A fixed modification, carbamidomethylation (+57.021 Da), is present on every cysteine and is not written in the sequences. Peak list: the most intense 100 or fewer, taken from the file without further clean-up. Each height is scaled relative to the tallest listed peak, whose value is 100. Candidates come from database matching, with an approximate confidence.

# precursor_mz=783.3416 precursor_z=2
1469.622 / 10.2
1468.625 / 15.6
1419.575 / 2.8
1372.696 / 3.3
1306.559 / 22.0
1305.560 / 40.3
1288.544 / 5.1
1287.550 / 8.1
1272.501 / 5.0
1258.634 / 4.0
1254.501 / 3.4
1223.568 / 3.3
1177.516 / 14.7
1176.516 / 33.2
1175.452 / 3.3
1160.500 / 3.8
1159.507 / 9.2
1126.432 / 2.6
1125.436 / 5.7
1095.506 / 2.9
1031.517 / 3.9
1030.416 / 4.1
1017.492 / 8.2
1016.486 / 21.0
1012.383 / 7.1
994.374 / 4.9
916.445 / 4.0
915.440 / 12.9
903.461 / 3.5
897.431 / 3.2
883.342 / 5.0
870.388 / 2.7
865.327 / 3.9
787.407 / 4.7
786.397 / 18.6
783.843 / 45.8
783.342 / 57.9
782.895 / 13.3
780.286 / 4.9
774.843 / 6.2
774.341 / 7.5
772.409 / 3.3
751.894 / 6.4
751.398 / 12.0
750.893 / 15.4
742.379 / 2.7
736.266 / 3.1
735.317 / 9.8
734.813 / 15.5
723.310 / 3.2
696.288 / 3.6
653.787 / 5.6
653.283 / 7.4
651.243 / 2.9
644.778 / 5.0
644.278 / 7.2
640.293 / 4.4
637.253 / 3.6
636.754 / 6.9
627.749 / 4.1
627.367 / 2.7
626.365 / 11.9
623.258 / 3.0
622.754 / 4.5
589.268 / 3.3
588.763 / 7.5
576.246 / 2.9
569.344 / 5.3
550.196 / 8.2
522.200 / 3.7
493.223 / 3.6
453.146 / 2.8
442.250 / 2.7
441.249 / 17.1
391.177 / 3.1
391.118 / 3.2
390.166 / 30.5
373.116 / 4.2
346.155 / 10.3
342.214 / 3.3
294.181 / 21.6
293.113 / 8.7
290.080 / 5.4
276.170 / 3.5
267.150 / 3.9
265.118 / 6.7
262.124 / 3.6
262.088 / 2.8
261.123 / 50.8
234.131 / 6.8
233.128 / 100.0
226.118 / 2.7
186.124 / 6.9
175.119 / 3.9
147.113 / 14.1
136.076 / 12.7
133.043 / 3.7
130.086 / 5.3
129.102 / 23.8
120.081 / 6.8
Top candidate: PYECTECGKFFK (secure)
Modifications: only the fixed ones; Calculated monoisotopic mass: 1564.6690 Da; Intensity explained: 83%; Bonds covered: 11 of 11; Neutral mass: 1564.669 Da; Order not fixed by the main ion series: none
Assignments: 120.08 imm(F) | 129.10 y1-H2O | 130.09 y1-NH3 | 133.04 imm(C(cam)) | 136.08 imm(Y) | 147.11 y1 | 186.12 int. GK | 233.13 a2 | 234.13 a2 13C | 261.12 b2 | 262.12 b2 13C | 265.12 int. YE-CO | 276.17 y2-H2O | 290.08 int. EC | 293.11 int. YE | 294.18 y2 | 346.16 int. CGK | 390.17 b3 | 441.25 y3 | 442.25 y3 13C | 453.15 int. YEC | 493.22 int. CGKF | 522.20 a4 | 550.20 b4 | 569.34 y4 | 588.76 y9²⁺ | 589.27 y9²⁺ 13C | 626.37 y5 | 627.37 y5 13C | 627.75 b10-H2O²⁺ | 636.75 b10²⁺ | 637.25 b10²⁺ 13C | 644.28 y10-H2O²⁺ | 644.78 y10-H2O²⁺ 13C | 651.24 b5 | 653.28 y10²⁺ | 653.79 y10²⁺ 13C | 734.81 y11²⁺ | 735.32 y11²⁺ 13C | 774.34 precursor-H2O²⁺ | 774.84 precursor-H2O²⁺ 13C | 780.29 b6 | 783.34 precursor²⁺ | 783.84 precursor²⁺ 13C | 786.40 y6 | 787.41 y6 13C | 897.43 y7-H2O | 915.44 y7 | 916.45 y7 13C | 1016.49 y8 | 1017.49 y8 13C | 1125.44 b9 | 1126.43 b9 13C | 1176.52 y9 | 1177.52 y9 13C | 1254.50 b10-H2O | 1272.50 b10 | 1287.55 y10-H2O | 1288.54 y10-H2O 13C | 1305.56 y10 | 1306.56 y10 13C | 1419.58 b11 | 1468.63 y11 | 1469.62 y11 13C

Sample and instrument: Experimental condition: run type: standard. Fragmentation: HCD. Origin: chemical peptide synthesis.